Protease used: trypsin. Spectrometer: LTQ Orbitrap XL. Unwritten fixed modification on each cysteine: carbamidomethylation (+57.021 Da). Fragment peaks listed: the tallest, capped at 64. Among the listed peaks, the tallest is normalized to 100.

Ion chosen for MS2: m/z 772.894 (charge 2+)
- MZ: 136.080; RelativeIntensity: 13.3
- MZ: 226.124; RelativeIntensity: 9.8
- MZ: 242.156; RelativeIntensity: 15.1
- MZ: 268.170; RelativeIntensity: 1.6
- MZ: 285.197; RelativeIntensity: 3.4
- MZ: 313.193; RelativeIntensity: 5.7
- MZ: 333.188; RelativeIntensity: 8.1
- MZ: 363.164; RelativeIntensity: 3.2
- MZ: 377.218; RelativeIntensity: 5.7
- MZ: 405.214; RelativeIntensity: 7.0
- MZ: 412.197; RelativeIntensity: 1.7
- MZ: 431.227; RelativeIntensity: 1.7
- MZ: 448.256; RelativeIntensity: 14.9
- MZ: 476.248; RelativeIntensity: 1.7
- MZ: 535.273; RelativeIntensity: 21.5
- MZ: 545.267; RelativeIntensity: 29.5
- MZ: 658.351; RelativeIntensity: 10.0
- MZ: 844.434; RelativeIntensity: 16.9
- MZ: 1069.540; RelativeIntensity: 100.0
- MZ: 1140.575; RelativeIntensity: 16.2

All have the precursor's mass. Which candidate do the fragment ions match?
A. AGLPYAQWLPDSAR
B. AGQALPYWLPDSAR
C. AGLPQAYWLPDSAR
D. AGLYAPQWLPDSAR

Answer: D (AGLYAPQWLPDSAR).

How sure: 0.90
Annotation:
333.19  y3+
545.27  y5+
658.35  y6+
844.43  y7+
1069.54  y9+
535.27  y9++
1140.58  y10+
405.21  b4+
476.25  b5+
377.22  a4+
448.26  a5+
412.20  internal-PQW